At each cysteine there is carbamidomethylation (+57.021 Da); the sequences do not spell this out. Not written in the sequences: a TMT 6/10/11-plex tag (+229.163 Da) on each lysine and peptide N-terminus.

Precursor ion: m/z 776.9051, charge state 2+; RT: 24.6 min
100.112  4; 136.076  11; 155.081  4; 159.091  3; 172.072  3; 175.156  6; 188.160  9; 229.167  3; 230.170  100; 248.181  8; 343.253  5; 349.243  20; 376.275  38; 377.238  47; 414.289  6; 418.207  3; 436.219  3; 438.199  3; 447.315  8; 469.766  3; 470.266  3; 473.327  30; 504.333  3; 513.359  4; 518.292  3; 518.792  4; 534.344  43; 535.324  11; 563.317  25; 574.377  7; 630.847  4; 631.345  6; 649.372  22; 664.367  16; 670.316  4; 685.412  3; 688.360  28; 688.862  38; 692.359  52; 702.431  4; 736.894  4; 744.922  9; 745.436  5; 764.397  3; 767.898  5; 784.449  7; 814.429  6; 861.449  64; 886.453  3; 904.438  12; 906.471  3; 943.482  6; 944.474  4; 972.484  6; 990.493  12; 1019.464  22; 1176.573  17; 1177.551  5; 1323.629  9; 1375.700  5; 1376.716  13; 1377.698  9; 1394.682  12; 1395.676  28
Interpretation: FWEPDDSAK
Reliability: 0.99
Modifications: only the fixed ones | Calculated mass: 1551.7975 Da | Error: -1.2 ppm | Cleavages seen: 8 of 8 | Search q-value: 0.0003 | Organism: Gallus gallus | Order not shown by the fragments: none
Explained peaks:
y(1): 376.275
y(2): 447.315
y(3): 534.344
y(4): 649.372
y(5): 764.397
y(6): 861.449
y(7): 990.493
y(8): 1176.573
b(1): 377.238
b(2): 563.317
b(3): 692.359
b(5): 904.438
b(6): 1019.464
y(7)-H2O: 972.484
a(1): 349.243
a(2): 535.324
a(3): 664.367
prec-H2O 2+: 767.898
imm. W: 159.091
cleaved tag: 230.170

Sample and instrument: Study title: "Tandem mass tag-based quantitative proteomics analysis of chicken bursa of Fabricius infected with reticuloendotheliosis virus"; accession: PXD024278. The biological material was derived from Gallus gallus. Bursa ground in liquid nitrogen, TCA/acetone precipitation, SDS lysis, trypsin digestion, TMT labelling and pooling, high-pH reversed-phase fractionation into 6 fractions; nanoLC (EASY-nLC 1000) Q Exactive Plus DDA. Recorded for this sample: strain: specific-pathogen-free chicken; material: bursa of Fabricius; fraction: 5. Digestion: trypsin. Tandem mass spectra were obtained on Q Exactive Plus by means of HCD fragmentation.